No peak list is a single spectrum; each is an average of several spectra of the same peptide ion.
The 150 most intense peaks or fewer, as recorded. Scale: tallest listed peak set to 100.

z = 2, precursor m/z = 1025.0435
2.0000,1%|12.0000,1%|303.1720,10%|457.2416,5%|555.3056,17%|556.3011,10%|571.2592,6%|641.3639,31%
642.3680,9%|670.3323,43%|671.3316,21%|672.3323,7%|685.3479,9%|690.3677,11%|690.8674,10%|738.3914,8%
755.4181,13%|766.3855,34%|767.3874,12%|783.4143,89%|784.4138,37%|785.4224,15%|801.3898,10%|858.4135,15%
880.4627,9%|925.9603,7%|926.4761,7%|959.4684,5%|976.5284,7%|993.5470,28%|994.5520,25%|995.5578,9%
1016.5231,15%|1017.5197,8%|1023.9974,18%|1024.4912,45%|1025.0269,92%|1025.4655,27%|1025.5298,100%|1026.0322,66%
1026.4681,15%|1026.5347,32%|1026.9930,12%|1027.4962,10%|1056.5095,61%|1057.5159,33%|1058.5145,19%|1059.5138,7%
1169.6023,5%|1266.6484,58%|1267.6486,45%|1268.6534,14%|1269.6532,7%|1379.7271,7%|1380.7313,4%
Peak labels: 303.17 y3 +GAR, 641.36 y6 +PQL, 801.39 y7 +C[Carbamidomethyl], 858.41 y8 +G, 959.47 y9 +T, 1056.51 y10 +P, 1169.60 y11 +L, 1266.65 y12 +P, 1379.73 y13 +L, 690.37 y13^2, 925.96 y17^2, 555.31 b5, 670.33 b6 +D, 783.41 b7 +L, 880.46 b8 +P, 993.55 b9 +L, 766.39 b7-NH3, 976.53 b9-NH3, 755.42 a7, 1016.52 p-NH3^2, 1025.03 p^2, 556.30 b5 isotope, 642.37 y6 isotope, 671.33 b6 isotope, 672.33 b6 2nd isotope, 690.87 y13^2 isotope, 767.39 b7-NH3 isotope, 784.41 b7 isotope, 785.42 b7 2nd isotope, 926.48 y17^2 isotope, 994.55 b9 isotope, 995.56 b9 2nd isotope, 1025.53 p^2 isotope, 1026.03 p^2 2nd isotope, 1026.53 p^2 3rd isotope, 1057.52 y10 isotope, 1058.51 y10 2nd isotope, 1059.51 y10 3rd isotope, 1267.65 y12 isotope, 1268.65 y12 2nd isotope, 1269.65 y12 3rd isotope, 1380.73 y13 isotope
Suggested sequence: VVENLDLPLPTGC[Carbamidomethyl]PQLGAR, probability 0.99
Elemental formula: C89H149N25O28S; Calculated mass: 2048.0725 Da

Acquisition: The biological source of the sample is Zea mays. Fragmentation used: CID.